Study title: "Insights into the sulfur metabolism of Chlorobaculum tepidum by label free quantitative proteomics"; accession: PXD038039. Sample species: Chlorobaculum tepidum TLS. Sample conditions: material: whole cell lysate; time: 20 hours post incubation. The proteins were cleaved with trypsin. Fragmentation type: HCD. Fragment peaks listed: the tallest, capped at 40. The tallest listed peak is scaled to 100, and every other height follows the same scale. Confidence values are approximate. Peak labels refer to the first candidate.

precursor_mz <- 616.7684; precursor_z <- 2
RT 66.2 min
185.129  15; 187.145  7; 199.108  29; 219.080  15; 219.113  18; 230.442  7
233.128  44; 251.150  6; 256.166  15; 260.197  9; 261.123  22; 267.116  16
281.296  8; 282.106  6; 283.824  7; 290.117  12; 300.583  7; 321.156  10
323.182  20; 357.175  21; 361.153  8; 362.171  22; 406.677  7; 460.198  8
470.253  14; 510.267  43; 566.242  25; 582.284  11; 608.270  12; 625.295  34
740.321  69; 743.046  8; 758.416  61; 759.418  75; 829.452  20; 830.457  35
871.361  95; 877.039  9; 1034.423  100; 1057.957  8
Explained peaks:
1034.423: y8
871.361: y7
740.321: y6
233.128: PY-CO internal
510.267: y4
625.295: y5
199.108: b2
566.242: y9(2+)
261.123: PY internal
362.171: b3
608.270: y5-NH3
321.156: y2-NH3
Top candidate: TPYMDDATYR
Probability: 0.99
Mods: none
Molecular formula: C53H77N13O19S
Share of listed intensity explained: 53%
Backbone bonds with an ion: 6 of 9
Protein match: Outer membrane lipoprotein Blc (CT1096, Q8KDF4)
Taxon: Chlorobaculum tepidum
Observed mass: 1231.522 Da
Residues the ladder does not order: A7-R10